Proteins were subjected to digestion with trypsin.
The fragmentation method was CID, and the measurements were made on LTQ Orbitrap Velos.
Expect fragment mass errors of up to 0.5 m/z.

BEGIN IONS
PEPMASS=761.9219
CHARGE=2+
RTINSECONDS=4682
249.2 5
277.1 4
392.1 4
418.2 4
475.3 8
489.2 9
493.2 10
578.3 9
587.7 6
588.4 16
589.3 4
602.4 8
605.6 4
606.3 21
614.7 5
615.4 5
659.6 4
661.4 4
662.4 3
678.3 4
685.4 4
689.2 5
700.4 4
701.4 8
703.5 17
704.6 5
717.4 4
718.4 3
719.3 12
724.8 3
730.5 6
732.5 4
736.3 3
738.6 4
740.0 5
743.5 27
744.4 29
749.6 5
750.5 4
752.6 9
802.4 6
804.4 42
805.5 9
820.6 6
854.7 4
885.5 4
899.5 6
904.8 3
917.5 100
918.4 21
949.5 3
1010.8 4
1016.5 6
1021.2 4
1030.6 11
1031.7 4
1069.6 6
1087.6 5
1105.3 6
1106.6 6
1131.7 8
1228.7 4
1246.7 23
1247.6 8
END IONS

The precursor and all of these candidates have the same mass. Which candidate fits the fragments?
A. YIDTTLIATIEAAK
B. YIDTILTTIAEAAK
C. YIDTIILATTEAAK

Option B: YIDTILTTIAEAAK.

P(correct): 99%
Fragment assignments: a2 (249.2), b2 (277.1), b3 (392.1), y4 (418.2), b4-H2O (475.3), y5 (489.2), b4 (493.2), a5 (578.3), b5-H2O (588.4), b5-H2O iso1 (589.3), y6 (602.4), b5 (606.3), y7-H2O (685.4), b6-H2O (701.4), y7 (703.5), y7 iso1 (704.6), b6 (719.3), b7-H2O (802.4), y8 (804.4), y8 iso1 (805.5), b7 (820.6), y9-H2O (899.5), y9 (917.5), y9 iso1 (918.4), b9-H2O (1016.5), y10 (1030.6), y10 iso1 (1031.7), b10-H2O (1087.6), y11 (1131.7), y12-H2O (1228.7), y12 (1246.7), y12 iso1 (1247.6)